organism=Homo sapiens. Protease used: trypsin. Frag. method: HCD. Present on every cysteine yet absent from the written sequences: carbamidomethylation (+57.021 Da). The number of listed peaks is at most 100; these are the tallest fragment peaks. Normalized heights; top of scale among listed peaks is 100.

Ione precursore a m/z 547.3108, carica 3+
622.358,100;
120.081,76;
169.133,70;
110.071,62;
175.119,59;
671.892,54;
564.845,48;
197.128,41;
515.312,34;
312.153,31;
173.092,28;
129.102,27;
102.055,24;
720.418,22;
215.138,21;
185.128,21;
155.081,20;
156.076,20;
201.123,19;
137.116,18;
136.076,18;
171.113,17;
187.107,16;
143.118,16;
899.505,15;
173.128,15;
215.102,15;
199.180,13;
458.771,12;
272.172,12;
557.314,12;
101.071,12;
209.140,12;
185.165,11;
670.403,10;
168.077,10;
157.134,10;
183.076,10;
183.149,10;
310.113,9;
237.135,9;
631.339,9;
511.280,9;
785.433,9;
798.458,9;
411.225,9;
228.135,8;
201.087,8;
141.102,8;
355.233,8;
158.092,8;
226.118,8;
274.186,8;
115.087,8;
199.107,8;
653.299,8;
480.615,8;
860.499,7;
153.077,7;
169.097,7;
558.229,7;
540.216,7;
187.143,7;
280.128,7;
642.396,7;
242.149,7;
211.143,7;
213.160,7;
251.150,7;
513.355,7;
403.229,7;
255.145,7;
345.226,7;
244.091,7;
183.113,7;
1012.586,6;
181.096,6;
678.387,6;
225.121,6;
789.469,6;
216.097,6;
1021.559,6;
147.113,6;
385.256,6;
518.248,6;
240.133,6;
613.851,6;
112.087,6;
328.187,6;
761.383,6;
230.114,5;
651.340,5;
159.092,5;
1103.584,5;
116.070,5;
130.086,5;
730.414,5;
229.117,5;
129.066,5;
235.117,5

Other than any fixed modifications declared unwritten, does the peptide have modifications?
Nope.

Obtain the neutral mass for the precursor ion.
1638.911 Da. Working: subtract the proton mass 1.00728 from the m/z, then multiply by 3.

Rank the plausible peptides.
1. EAPVDVLTQIGRSVR 99%

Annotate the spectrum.
622.358	y(11)^2+
175.119	y(1)
671.892	y(12)^2+
564.845	y(10)^2+
515.312	y(9)^2+
312.153	int(PVD)
173.092	a(2)
102.055	a(1)
720.418	y(13)^2+
899.505	y(8)-NH3
458.771	y(8)^2+
557.314	y(5)-NH3
101.071	immonium Q
670.403	y(6)-NH3
183.076	b(2)-H2O
798.458	y(7)-NH3
411.225	int(PVDV)
201.087	b(2)
158.092	y(1)-NH3
274.186	y(2)
480.615	y(13)^3+
280.128	b(3)-H2O
1012.586	y(9)-NH3
613.851	y(11)-NH3^2+
112.087	immonium R-NH3
328.187	int(DVL)
Probably co-isolated: DGHFTLFAPTNEAFEKLPR (4+, m/z 548.28): y(2) 272.172, b(3) 310.113, y(3) 385.256, b(5) 558.229, y(5) 642.396, y(7) 860.499, y(9) 1103.584